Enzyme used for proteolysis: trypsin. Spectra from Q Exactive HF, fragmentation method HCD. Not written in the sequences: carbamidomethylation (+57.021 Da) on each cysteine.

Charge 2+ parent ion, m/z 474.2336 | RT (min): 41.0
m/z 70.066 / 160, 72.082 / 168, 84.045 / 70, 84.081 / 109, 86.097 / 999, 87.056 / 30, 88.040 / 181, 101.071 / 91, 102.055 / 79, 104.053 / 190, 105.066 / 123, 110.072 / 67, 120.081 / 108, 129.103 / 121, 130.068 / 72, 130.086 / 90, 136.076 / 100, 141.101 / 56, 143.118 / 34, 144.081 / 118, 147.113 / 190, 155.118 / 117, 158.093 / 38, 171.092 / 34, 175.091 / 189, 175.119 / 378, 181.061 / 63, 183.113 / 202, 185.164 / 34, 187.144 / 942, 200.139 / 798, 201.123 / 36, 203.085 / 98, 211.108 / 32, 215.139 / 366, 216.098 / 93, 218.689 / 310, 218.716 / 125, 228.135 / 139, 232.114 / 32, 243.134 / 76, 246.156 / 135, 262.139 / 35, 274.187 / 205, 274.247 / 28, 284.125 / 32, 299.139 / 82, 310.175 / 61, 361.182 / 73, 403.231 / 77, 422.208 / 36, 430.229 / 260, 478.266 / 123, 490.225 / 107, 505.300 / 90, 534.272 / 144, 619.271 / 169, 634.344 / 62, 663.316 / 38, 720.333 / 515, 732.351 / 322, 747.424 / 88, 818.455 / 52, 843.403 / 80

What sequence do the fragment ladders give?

Converting the precursor at m/z 474.2336 (2+) to neutral mass gives 946.453 Da.

The y series is read from the C-terminus and starts from water plus a proton (19.018):
y1 175.119: +156.101 = R
y2 274.187: +99.068 = V
y3 403.231: +129.044 = E
y4 534.272: +131.041 = M
y5 663.316: +129.044 = E
y6 720.333: +57.017 = G
From the last y ion to the whole peptide (MH+): 227.13 = possibly A + R, or L/I + N, or Q + V

That gives [gap 227.13]GEMEVR; these steps do not settle the rest.

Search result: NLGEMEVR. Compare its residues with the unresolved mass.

The gap of 227.13 is NL, calculated 227.127.
Calculated mass 946.454 Da; observed 946.453 Da.

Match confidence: secure
Matched peaks: 175.119 [y1]; 274.187 [y2]; 403.231 [y3]; 534.272 [y4]; 663.316 [y5]; 720.333 [y6]; 228.135 [b2]; 158.093 [y1-NH3]; 211.108 [b2-NH3]; 87.056 [a1]; 200.139 [a2]; 72.082 [imm(V)]; 84.045 [imm(E-H2O)]; 86.097 [imm(L/I)]; 102.055 [imm(E)]; 104.053 [imm(M)]